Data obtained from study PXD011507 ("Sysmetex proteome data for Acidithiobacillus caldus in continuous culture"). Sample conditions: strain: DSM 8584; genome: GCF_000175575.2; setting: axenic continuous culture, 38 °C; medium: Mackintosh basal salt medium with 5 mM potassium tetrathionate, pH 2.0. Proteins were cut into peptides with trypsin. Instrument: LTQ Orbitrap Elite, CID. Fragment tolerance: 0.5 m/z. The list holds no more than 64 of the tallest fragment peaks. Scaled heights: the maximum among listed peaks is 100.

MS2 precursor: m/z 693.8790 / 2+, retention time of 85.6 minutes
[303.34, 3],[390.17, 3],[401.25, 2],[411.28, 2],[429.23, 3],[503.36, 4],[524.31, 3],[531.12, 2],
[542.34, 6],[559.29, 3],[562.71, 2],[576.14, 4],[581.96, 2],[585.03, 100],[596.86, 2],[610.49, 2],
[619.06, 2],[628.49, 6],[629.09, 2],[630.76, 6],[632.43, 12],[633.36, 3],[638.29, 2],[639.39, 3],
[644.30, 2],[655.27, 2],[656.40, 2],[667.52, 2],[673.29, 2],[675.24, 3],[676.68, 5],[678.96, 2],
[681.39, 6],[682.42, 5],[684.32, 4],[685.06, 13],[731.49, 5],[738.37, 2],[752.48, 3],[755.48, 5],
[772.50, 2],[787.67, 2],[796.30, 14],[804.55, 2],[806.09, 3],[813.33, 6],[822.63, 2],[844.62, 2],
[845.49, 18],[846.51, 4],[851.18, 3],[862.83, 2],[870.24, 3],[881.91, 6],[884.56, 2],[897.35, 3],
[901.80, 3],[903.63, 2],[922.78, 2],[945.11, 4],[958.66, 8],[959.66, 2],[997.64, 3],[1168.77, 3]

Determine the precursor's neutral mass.
1385.743 Da, i.e. (m/z − 1.00728) × 2.

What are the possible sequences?
MSPLLNVELSGAR, 0.99

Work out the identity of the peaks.
  303.34 y3
  390.17 y4
  411.28 b4-H2O
  429.23 b4
  503.36 y5
  524.31 b5-H2O
  542.34 b5
  585.03 y11²⁺
  632.43 y6
  633.36 y6+i
  639.39 b6-NH3
  656.40 b6
  685.06 precursor-H2O²⁺
  731.49 y7
  738.37 b7-NH3
  755.48 b7
  845.49 y8
  846.51 y8+i
  884.56 b8
  958.66 y9
  959.66 y9+i
  997.64 b9
  1168.77 y11

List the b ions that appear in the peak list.
b4, b5, b6, b7, b8 and b9.

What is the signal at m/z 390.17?
m/z 390.17, ion y4, the last 4 residues (SGAR), charge 1+.

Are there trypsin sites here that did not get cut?
None present.

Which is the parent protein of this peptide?
Porin (BAE27_08655, A0A1E7YM41), residues 237 to 249.